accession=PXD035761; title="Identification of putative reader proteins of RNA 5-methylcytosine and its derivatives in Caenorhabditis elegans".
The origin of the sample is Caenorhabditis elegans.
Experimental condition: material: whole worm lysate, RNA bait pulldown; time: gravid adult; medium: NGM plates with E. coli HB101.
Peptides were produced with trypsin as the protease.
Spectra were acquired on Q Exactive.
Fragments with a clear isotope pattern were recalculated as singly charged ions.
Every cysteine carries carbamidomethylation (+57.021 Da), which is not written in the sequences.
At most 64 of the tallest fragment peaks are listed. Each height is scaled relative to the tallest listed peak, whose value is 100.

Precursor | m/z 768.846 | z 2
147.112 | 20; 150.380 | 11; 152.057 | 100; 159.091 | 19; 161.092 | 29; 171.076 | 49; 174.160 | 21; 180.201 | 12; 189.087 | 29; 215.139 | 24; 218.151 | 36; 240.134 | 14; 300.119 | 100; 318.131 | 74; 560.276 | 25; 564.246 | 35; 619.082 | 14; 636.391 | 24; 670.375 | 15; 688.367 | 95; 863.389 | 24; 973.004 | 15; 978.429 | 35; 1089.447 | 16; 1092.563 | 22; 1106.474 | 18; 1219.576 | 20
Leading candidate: TSEIQDALDACN[+0.9840]AK
Assignment confidence: almost certain
Modifications: deamidation on N12
Calculated mass: 1535.6774 Da
Neutral mass: 1535.677 Da
Order taken from the database: T1-S2, A7-D9, A10-N12
Assigned peaks: 147.112 [y1], 218.151 [y2], 564.246 [y5], 863.389 [y8], 978.429 [y9], 1106.474 [y10], 1219.576 [y11], 189.087 [b2], 318.131 [b3], 1089.447 [y10-NH3], 171.076 [b2-H2O], 300.119 [b3-H2O], 161.092 [a2]